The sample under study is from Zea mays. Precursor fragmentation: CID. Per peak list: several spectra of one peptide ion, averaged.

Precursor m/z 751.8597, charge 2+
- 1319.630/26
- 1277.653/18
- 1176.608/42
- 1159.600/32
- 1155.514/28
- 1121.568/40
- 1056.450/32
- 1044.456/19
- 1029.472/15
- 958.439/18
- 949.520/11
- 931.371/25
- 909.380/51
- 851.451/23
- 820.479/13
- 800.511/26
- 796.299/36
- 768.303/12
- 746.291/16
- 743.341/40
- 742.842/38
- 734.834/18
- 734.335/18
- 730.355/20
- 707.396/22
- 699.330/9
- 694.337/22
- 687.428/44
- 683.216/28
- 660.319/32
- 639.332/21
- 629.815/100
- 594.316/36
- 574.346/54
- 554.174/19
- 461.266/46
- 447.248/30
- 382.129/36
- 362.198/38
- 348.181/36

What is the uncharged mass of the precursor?
1501.705 Da, where the mass equals 2 times (m/z − 1.00728).

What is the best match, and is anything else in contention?
DEHGDELLFVSNK [99%]

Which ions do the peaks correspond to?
{"348.181": "y3", "447.248": "y4", "594.316": "y5", "707.396": "y6", "820.479": "y7", "949.520": "y8", "1121.568": "y10", "629.815": "y11++", "694.337": "y12++", "382.129": "b3", "554.174": "b5", "683.216": "b6", "796.299": "b7", "909.380": "b8", "1056.450": "b9", "1155.514": "b10", "768.303": "a7", "742.842": "precursor-H2O++", "743.341": "precursor-NH3++"}

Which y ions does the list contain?
y3, y4, y5, y6, y7, y8, y10, y11 and y12.

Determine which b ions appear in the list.
b3, b5, b6, b7, b8, b9 and b10.